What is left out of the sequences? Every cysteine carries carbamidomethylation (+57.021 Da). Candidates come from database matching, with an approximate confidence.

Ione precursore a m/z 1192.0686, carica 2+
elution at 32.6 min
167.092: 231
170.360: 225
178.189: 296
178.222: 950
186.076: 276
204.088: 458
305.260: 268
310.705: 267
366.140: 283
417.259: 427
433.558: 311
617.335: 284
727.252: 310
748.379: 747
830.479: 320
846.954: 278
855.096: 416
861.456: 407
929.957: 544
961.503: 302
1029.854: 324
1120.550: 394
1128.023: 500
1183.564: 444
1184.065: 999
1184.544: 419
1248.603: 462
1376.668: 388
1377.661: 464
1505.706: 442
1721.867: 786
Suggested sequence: SFQYHSKEQQCVIMAENRK (probable, 90%)
Chemical formula: C101H159N31O32S2
Calculated mass: 2382.1209 Da
Mass error: +0.7 ppm
Matched intensity: 41%
Protein match: Plasminogen (PLG, P12545)
Location: 63-81
Neutral mass: 2382.123 Da
Order not shown by the fragments: S1-K7, C11-V12, A15-E16, N17-K19
Assigned peaks: y3 at 417.259, y5 at 617.335, y6 at 748.379, y7 at 861.456, y9 at 1120.550, precursor-NH3++ at 1183.564, precursor-NH3++ M+1 at 1184.065, y10 at 1248.603, y11 at 1376.668, y11 M+1 at 1377.661, y12 at 1505.706

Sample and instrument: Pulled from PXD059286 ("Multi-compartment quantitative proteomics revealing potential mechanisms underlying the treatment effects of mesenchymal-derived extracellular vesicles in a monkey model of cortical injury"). Sampled organism(s): Macaca mulatta. Sample conditions: material: depleted plasma; health: cortical injury of primary motor cortex; time: 14 days after injury (before second infusion). Digestion: trypsin. Mass spectrometer: Orbitrap Fusion Lumos. Fragmentation method: HCD.